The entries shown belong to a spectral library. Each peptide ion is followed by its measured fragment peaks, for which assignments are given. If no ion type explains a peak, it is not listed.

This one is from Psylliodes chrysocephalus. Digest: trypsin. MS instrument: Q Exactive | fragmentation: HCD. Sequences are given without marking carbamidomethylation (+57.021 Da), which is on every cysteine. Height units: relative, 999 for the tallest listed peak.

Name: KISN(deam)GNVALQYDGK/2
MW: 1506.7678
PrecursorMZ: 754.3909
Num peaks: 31
129.102 999 y1-H2O
130.086 28 y1-NH3
147.113 92 y1
171.113 39 int(VA)
186.124 32 y2-H2O
204.134 344 y2
224.175 66 b2-H2O
242.186 156 b2
319.161 163 y3
329.218 26 b3
426.239 32 b4-H2O
444.244 214 b4
482.225 182 y4
610.281 151 y5
633.801 31 y12++
714.373 31 b7
723.364 124 y6
745.380 74 parent-H2O++
745.883 153 parent-NH3++
785.404 87 b8
794.404 149 y7
898.495 67 b9
1026.558 41 b10
1064.536 228 y10
1179.558 104 y11
1248.587 39 y12-H2O
1249.557 28 y12-NH3
1266.595 435 y12
1304.648 92 b12
1361.655 28 b13
1379.681 107 y13
Estimated confidence: 99%